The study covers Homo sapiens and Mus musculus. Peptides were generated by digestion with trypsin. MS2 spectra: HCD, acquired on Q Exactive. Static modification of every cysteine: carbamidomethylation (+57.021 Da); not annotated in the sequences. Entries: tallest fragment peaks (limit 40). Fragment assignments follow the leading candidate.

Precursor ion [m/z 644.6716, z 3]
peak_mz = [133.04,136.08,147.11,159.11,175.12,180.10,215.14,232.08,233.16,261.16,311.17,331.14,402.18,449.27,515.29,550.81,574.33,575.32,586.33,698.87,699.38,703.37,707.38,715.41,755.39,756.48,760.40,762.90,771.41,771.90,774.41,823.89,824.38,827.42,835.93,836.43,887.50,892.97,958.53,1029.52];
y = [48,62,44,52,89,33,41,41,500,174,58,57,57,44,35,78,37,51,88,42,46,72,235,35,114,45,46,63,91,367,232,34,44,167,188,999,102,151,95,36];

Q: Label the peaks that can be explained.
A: y1 at 175.12; a2 at 233.16; b2 at 261.16; y9²⁺ at 515.29; y10²⁺ at 550.81; y5 at 574.33; y11²⁺ at 586.33; y13-NH3²⁺ at 698.87; y13-NH3²⁺ 13C at 699.38; y6 at 703.37; y13²⁺ at 707.38; y7 at 760.40; y14-H2O²⁺ at 762.90; y14²⁺ at 771.90; y15-H2O²⁺ at 827.42; y15²⁺ at 836.43; y16²⁺ at 892.97

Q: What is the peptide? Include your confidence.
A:
  FLEQ[Deamidated]QNAALRGELSQAR, fairly high, 90%
  FLEQQN[Deamidated]AALRGELSQAR, very low, 5%

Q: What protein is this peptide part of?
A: Peripherin (PRPH, P41219, Homo sapiens), residues 117 to 133; the same sequence is also encoded elsewhere (other genes: 1).

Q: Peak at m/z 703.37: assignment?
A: m/z 703.37 is due to y6, that is, the last 6 residues (ELSQAR), charge 1+.

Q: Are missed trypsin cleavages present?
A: missed=1; after R10.